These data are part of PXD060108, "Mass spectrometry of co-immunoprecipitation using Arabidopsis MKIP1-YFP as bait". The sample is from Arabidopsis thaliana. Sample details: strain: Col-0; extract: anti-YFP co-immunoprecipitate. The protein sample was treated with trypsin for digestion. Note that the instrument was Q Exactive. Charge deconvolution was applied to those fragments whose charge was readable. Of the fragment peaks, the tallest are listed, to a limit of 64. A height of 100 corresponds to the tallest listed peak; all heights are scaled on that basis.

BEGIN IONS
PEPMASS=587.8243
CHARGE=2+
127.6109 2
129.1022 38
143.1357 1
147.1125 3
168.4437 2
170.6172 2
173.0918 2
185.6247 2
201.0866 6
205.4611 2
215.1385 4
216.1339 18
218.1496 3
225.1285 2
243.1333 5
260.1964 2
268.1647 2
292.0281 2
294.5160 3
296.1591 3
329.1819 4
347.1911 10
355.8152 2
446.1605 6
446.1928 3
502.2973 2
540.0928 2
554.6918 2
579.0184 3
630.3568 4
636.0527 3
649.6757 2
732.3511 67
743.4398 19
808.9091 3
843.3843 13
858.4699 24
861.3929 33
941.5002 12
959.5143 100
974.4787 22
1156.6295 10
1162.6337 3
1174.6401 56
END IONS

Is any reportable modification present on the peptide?
The answer is no.

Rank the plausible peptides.
SKTDLQNQLK (prob. 99%)

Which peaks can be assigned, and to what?
- y1-H2O+, 129.1022
- y1+, 147.1125
- b2+, 216.1339
- y2+, 260.1964
- y4+, 502.2973
- y5+, 630.3568
- y6+, 743.4398
- y7+, 858.4699
- y8-H2O+, 941.5002
- y8+, 959.5143
- p+, 1174.6401

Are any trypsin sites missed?
n = 1; after K2.

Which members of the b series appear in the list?
b2.

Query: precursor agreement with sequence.
The m/z calculates to 587.8250, so the error is -1.1 ppm.